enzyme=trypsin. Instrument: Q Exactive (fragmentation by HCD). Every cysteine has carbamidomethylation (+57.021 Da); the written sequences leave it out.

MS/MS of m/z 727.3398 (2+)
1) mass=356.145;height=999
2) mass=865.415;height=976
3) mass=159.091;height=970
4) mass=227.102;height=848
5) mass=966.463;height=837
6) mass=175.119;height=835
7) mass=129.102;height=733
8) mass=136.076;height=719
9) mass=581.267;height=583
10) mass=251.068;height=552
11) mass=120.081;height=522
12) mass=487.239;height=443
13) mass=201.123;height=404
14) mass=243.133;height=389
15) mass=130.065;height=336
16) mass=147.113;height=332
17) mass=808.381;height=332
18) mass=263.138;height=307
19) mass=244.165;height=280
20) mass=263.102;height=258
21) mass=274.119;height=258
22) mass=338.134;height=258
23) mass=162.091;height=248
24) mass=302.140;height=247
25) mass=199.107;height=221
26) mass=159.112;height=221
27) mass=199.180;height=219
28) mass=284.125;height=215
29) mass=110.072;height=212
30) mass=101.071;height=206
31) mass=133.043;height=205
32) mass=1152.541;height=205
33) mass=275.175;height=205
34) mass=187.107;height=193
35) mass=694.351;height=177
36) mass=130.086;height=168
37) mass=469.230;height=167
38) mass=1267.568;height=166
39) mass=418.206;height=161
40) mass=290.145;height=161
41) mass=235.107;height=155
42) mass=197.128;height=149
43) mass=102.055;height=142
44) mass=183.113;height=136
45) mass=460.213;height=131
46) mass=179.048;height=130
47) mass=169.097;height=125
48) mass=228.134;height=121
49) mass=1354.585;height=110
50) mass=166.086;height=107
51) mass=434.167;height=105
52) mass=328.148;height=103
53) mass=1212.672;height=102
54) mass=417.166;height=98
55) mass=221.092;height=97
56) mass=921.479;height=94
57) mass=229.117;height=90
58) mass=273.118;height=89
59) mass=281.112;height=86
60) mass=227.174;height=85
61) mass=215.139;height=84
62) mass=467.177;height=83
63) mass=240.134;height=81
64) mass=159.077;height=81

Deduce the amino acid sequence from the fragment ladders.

Precursor m/z 727.3398 at 2+ works out to 1452.665 Da neutral mass.

y-ion ladder, read starting at the C-terminus, from H2O plus a proton (19.018):
y1 175.119: +156.101 = R
y2 290.145: +115.026 = D
y3 418.206: +128.061 = Q
y4 581.267: +163.061 = Y
y5 694.351: +113.084 = L/I
y7 865.415: +171.064 = a gap that could be G + N
y8 966.463: +101.048 = T
y9 1152.541: +186.078 = W
y10 1267.568: +115.027 = D
Gap from the last y ion to MH+: 186.10 = a gap that could be S + V

From these steps alone: <186.10>DWT<171.064>LYQDR. Leu and Ile weigh the same, so both are written L.

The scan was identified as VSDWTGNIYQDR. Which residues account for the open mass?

- VS: calculated 186.100, observed 186.10
- GN: calculated 171.064, observed 171.064
Its calculated mass is 1452.663 Da, and the precursor gives 1452.665.

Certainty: 99%
Fragment assignments:
Imm-Q 101.071
Imm-Y 136.076
Imm-W 159.091
a2 159.112
b2-H2O 169.097
y1 175.119
b2 187.107
y2-NH3 273.118
b3-H2O 284.125
y2 290.145
y3 418.206
y4 581.267
y5 694.351
y7 865.415
y8 966.463
y9 1152.541
y10 1267.568